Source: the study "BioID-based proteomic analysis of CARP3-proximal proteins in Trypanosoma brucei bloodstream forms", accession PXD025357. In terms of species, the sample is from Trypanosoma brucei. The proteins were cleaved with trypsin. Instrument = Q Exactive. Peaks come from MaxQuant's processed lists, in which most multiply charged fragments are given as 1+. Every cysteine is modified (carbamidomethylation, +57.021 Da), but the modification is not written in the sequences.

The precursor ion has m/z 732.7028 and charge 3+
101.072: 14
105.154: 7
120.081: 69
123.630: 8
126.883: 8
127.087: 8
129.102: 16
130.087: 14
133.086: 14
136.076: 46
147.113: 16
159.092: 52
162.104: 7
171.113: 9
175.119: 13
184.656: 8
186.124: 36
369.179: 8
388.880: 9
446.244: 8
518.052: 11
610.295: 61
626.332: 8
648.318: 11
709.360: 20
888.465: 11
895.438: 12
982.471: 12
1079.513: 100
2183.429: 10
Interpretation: AMIANFIAVDAPSWVSNFSR
Conf.: 90%
Molecular formula: C100H150N26O28S
Cleavages seen: 7 of 19
Measured neutral mass: 2195.087 Da
Order not fixed by the main ion series: A1-F6, I7-A11, S16-S19
Ions assigned: y1 +R 175.119, y5 610.295, y6 +V 709.360, y7 +W 895.438, y8 +S 982.471, y9 +P 1079.513, b6 648.318, int AV 171.113, immonium F 120.081, immonium W 159.092